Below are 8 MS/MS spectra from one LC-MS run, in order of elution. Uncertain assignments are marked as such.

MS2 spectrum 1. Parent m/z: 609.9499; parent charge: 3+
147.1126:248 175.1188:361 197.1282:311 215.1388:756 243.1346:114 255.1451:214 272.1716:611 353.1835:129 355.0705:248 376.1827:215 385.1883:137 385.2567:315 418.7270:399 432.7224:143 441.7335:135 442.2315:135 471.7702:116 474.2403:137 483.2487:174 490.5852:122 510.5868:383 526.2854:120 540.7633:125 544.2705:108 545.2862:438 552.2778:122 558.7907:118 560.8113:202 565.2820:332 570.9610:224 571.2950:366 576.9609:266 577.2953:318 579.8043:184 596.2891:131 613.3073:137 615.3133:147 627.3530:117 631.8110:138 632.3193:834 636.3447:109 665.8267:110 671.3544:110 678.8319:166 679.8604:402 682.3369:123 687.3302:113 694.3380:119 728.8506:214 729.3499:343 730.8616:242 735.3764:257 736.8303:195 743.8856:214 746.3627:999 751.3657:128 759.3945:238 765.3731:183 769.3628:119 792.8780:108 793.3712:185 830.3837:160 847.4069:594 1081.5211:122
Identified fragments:
175.1188	y1 +R
272.1716	y2 +P
385.2567	y3 +I
545.2862	y4 +C[Carbamidomethyl]
632.3193	y5 +S
746.3627	y6 +N
847.4069	y7 +T
526.2854	b4
613.3073	b5 +S
255.1451	y2-NH3
830.3837	y7-NH3
596.2891	b5-NH3
682.3369	b6-H3PO4
769.3628	b7-H3PO4
385.1883	b7-H3PO4^2+
441.7335	b8-H3PO4^2+
729.3499	b13-H3PO4^2+
576.9609	precursor-H3PO4^3+
442.2315	b8-H3PO4^2+ isotope
577.2953	precursor-H3PO4^3+ isotope
Possible identities:
* KLM[Oxidation]HSS[Phospho]SLTNSC[Carbamidomethyl]IPR via the M+1 peak (about even)
* KLM[Oxidation]HSSS[Phospho]LTNSC[Carbamidomethyl]IPR via the M+1 peak (less likely)
* KLM[Oxidation]HS[Phospho]SSLTNSC[Carbamidomethyl]IPR via the M+1 peak (less likely)

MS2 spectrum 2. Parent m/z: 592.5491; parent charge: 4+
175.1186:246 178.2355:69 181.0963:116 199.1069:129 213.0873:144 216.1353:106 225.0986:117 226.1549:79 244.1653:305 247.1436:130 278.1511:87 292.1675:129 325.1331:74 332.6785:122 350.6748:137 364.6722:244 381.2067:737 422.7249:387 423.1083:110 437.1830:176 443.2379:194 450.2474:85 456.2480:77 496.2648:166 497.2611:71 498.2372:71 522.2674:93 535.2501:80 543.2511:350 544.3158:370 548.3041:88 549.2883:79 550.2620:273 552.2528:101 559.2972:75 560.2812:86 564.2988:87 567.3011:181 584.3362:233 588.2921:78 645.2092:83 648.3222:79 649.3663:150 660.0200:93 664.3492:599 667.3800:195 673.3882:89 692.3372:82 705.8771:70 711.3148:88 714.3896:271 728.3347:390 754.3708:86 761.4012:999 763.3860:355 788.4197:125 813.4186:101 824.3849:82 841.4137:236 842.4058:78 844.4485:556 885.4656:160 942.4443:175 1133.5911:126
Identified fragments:
175.1186	y1 +R
496.2648	y4 +SPH
567.3011	y5 +A
664.3492	y6 +P
332.6785	y6^2+
761.4012	y7 +P
381.2067	y7^2+
763.3860	y14^2+
692.3372	y19^3+
292.1675	b2 +KY
728.3347	b6
364.6722	b6^2+
841.4137	b7 +L
549.2883	y5-H2O
844.4485	y8-H3PO4
422.7249	y8-H3PO4^2+
714.3896	y14-H3PO4^2+
754.3708	y14-H2O^2+
711.3148	b6-NH3
824.3849	b7-NH3
813.4186	a7
181.0963	int PT-H2O
199.1069	int PT
213.0873	int PD
216.1353	int SK
225.0986	int SH
456.2480	int PTLGS
550.2620	int PDSHL
584.3362	int PTLGSK
Possible identities:
* KYPDSHLPTLGSKT[Phospho]PPASPHR via the M+1 peak (highly likely)
Monoisotopic mass: 2365.1580 Da | Share of listed intensity explained: 62%

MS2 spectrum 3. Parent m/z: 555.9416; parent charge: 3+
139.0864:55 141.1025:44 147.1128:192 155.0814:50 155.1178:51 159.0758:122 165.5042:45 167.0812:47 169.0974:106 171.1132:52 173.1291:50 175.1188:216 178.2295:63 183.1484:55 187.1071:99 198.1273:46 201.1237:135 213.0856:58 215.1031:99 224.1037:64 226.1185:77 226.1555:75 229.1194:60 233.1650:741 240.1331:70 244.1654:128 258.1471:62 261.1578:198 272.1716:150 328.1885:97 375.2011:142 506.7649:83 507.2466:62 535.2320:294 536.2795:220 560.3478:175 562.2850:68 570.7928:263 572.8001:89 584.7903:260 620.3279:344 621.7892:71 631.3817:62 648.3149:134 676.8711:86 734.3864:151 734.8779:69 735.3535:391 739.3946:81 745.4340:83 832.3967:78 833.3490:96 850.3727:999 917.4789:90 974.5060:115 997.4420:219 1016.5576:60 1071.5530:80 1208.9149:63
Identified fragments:
147.1128	y1 +K
560.3478	y5
631.3817	y6 +A
745.4340	y7 +N
917.4789	y9 +GD
974.5060	y10 +G
1071.5530	y11 +P
536.2795	y11^2+
215.1031	b2 +VD
328.1885	b3 +I
570.7928	y12-H3PO4^2+
620.3279	y13-H3PO4^2+
676.8711	y14-H3PO4^2+
734.3864	y15-H3PO4^2+
187.1071	a2
240.1331	int GSL-H2O
258.1471	int GSL
Possible identities:
* VDIVS[Phospho]PGGDNAGSLRK via the M+1 peak (almost certain)
Monoisotopic mass: 1663.7931 Da | Share of listed intensity explained: 28%

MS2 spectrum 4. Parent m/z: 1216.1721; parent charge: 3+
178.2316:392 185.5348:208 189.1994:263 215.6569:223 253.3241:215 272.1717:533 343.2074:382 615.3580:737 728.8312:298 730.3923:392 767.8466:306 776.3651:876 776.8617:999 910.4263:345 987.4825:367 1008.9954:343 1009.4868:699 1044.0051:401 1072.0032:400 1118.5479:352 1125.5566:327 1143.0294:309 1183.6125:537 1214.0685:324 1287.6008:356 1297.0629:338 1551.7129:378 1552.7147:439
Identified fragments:
272.1717	y2 +PR
343.2074	y3 +A
615.3580	y6 +SGK
730.3923	y7 +D
987.4825	y9 +QE
1551.7129	y14
776.3651	y14^2+
1008.9954	y19^2+
1143.0294	y21^2+ +TS[Phospho]
767.8466	y14-NH3^2+
776.8617	y14^2+ isotope
1552.7147	y14 isotope
Possible identities:
* TDSFSNTASS[Phospho]PDATS[Phospho]PTGPLPSDQHQEDSGKAPR via the M+1 peak (less likely)
* TDSFS[Phospho]NTASSPDATS[Phospho]PTGPLPSDQHQEDSGKAPR via the M+1 peak (less likely)
* TDSFSNTAS[Phospho]SPDATS[Phospho]PTGPLPSDQHQEDSGKAPR via the M+1 peak (less likely)

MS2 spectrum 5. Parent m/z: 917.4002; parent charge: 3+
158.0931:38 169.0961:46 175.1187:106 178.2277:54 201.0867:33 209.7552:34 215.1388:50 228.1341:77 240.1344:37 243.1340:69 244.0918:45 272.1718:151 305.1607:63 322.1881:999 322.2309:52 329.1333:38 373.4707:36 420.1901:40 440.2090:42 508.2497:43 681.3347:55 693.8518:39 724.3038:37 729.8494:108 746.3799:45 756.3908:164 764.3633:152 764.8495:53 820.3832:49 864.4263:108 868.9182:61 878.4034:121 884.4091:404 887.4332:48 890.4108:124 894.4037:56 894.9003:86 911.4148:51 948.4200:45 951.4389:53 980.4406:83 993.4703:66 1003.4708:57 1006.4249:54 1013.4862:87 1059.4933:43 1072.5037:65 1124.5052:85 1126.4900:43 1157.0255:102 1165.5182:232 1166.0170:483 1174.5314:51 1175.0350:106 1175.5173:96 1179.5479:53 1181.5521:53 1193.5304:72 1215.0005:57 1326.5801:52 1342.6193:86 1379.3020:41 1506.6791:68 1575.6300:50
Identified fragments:
175.1187	y1 +R
322.1881	y2 +F
508.2497	y4 +AD
864.4263	y7 +INE
993.4703	y8 +E
1124.5052	y9 +M
243.1340	b2 +LE
756.3908	b6
1013.4862	b9 +GAE
729.8494	b13^2+
158.0931	y1-NH3
305.1607	y2-NH3
420.1901	y3-NH3
1193.5304	y10-H3PO4
948.4200	y17-H3PO4^2+
764.3633	b14-H3PO4^2+
894.4037	b16-H3PO4^2+
1165.5182	b21-H3PO4^2+
215.1388	a2
884.4091	precursor-H3PO4^3+
201.0867	int AE
228.1341	int IN
244.0918	int NE
894.9003	b16-H3PO4^2+ isotope
1166.0170	b21-H3PO4^2+ isotope
Possible identities:
* LEELRDGAESSRDS[Phospho]MEINEADFR via the M+1 peak (highly likely)
Monoisotopic mass: 2748.1698 Da | Share of listed intensity explained: 61%

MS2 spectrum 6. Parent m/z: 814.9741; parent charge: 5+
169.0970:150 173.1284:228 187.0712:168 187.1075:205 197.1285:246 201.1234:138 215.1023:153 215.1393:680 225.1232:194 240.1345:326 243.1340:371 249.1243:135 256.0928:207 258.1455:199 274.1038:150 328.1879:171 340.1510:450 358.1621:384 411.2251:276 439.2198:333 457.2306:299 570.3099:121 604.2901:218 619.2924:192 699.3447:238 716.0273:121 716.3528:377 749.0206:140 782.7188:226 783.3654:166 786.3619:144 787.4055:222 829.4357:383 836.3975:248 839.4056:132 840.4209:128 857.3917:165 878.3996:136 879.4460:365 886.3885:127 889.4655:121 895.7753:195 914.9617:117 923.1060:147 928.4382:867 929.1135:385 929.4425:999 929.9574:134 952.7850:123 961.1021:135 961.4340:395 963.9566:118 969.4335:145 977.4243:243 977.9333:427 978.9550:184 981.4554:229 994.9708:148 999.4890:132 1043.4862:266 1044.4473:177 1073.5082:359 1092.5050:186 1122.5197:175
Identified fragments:
829.4357	y7
977.4243	y17^2+
243.1340	b2 +EI
358.1621	b3 +D
457.2306	b4 +V
570.3099	b5 +L
699.3447	b6 +E
258.1455	y2-NH3
836.3975	y15-H3PO4^2+
928.4382	y17-H3PO4^2+
963.9566	y18-H3PO4^2+
999.4890	y19-H3PO4^2+
225.1232	b2-H2O
340.1510	b3-H2O
439.2198	b4-H2O
978.9550	b19-H2O^2+
215.1393	a2
240.1345	int APA
256.0928	int GES-H2O
274.1038	int GES
328.1879	int IDV
977.9333	y17^2+ isotope
Possible identities:
* EIDVLEFGESAPAASKENSAAPSPGRPQS[Phospho]AS[Phospho]PAKEEQK via the M+1 peak (about even)
* EIDVLEFGESAPAASKENSAAPS[Phospho]PGRPQSAS[Phospho]PAKEEQK via the M+1 peak (less likely)
* EIDVLEFGESAPAASKENSAAPS[Phospho]PGRPQS[Phospho]ASPAKEEQK via the M+1 peak (less likely)

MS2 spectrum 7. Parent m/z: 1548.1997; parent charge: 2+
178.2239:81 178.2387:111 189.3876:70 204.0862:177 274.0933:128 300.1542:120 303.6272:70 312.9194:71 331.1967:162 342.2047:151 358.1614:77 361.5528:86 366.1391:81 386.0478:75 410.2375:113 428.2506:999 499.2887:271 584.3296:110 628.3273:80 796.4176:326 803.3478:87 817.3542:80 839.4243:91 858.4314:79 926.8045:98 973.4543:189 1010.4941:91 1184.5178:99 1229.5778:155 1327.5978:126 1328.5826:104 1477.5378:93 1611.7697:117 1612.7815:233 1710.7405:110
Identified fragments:
331.1967	y3 +PSK
428.2506	y4 +P
499.2887	y5 +A
628.3273	y6 +E
796.4176	y8 +PA
342.2047	b3 +LID
584.3296	b5 +LE
410.2375	y4-H2O
1229.5778	y13-H3PO4
1611.7697	y17-H3PO4
839.4243	b8-H2O
358.1614	int DLE
1612.7815	y17-H3PO4 isotope
Possible identities:
* LIDLEDSADVGEQPGEVGYSGS[Phospho]PAEAPPSK via the M+1 peak (more likely than not)
* LIDLEDSADVGEQPGEVGYS[Phospho]GSPAEAPPSK via the M+1 peak (less likely)

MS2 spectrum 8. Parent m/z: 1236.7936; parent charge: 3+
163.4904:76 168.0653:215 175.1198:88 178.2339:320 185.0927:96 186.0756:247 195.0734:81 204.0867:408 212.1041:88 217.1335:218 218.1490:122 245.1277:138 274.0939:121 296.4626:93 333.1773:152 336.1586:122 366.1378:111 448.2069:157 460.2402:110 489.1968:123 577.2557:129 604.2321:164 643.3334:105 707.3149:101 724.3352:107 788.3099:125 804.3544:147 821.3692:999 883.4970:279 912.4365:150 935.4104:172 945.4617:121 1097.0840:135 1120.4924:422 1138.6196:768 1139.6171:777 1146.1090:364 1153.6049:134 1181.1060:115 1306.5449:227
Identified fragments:
218.1490	y2 +AK
333.1773	y3 +D
448.2069	y4 +D
577.2557	y5 +E
821.3692	y7 +PF
935.4104	y8 +N
1120.4924	y11 +GGA
1306.5449	y13 +AN[Deamidated]
804.3544	y7-NH3
489.1968	int PFED
Possible identities:
* GQT[Phospho]Y[Phospho]ATEWSDDESGNPFGGNEAN[Deamidated]GGANPFEDDAK (about even)

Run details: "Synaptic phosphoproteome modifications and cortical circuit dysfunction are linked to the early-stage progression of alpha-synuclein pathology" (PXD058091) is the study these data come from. Material from Mus musculus was analysed. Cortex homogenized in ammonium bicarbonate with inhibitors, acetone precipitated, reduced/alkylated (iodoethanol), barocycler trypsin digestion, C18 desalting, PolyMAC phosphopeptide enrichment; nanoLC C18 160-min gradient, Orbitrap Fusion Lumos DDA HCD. Recorded for this sample: strain: C57; material: sensorimotor cortex homogenate; treatment: alpha-synuclein preformed fibrils; time: 3 months post-injection; extract: phosphopeptide enrichment (PolyMAC). Digest: trypsin. Fragment spectra were generated by HCD and measured on Orbitrap Fusion Lumos.